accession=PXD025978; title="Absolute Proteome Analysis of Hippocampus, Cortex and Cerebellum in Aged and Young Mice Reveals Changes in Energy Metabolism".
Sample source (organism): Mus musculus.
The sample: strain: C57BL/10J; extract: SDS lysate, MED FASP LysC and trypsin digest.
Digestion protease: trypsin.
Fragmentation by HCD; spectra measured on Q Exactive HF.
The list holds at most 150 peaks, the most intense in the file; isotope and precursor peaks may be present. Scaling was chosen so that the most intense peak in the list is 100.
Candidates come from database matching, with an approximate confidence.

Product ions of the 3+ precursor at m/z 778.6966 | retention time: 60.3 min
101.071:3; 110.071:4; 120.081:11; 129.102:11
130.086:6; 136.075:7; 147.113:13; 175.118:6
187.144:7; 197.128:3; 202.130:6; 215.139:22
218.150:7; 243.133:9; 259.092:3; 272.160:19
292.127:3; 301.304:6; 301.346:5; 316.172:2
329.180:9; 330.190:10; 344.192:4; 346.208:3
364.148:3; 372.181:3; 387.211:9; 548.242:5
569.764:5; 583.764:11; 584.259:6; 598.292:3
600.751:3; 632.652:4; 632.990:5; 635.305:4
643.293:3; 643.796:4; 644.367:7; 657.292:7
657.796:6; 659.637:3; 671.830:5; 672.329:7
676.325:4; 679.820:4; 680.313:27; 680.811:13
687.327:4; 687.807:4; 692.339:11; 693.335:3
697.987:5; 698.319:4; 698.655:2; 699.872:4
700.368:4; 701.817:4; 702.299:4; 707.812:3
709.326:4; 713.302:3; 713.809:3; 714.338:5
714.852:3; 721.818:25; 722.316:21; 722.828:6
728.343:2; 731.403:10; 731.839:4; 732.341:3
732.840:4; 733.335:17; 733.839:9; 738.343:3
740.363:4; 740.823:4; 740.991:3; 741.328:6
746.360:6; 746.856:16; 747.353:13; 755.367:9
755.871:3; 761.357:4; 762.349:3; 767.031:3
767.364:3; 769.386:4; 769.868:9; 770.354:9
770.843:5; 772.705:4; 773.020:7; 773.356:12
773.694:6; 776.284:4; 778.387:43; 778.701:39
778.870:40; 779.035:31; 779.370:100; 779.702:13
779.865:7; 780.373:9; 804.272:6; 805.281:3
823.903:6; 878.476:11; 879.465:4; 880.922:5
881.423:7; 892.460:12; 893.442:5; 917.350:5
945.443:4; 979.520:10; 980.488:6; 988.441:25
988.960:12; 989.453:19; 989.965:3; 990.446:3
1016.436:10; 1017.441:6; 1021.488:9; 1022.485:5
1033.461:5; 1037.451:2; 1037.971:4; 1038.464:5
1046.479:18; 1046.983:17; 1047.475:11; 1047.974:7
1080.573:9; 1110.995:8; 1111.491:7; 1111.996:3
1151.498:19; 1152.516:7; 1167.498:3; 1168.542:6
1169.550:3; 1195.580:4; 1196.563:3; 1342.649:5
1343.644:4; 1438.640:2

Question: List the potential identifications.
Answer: {"LEDSENHRNAFEISGSMIER": "near certain"}

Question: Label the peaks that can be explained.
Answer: 175.118 -> y1 | 635.305 -> y5 | 692.339 -> y6 | 892.460 -> y8 | 1021.488 -> y9 | 755.367 -> y13++ | 823.903 -> y14++ | 880.922 -> y15++ | 945.443 -> y16++ | 988.960 -> y17++ | 1046.479 -> y18++ | 697.987 -> y18+++ | 1110.995 -> y19++ | 243.133 -> b2 | 548.242 -> b9++ | 583.764 -> b10++ | 657.292 -> b11++ | 721.818 -> b12++ | 761.357 -> y7-H2O | 762.349 -> y7-NH3 | 746.360 -> y13-H2O++ | 746.856 -> y13-NH3++ | 1037.971 -> y18-NH3++ | 713.302 -> b12-NH3++ | 215.139 -> a2 | 773.020 -> prec-NH3+++ | 110.071 -> immonium H | 120.081 -> immonium F | 657.796 -> b11++ isotope | 698.319 -> y18+++ isotope | 698.655 -> y18+++ 2nd isotope | 713.809 -> b12-NH3++ isotope | 722.316 -> b12++ isotope | 747.353 -> y13-NH3++ isotope | 755.871 -> y13++ isotope | 773.356 -> prec-NH3+++ isotope | 773.694 -> prec-NH3+++ 2nd isotope | 881.423 -> y15++ isotope | 989.453 -> y17++ isotope | 1022.485 -> y9 isotope | 1038.464 -> y18-NH3++ isotope | 1046.983 -> y18++ isotope | 1111.491 -> y19++ isotope | 1111.996 -> y19++ 2nd isotope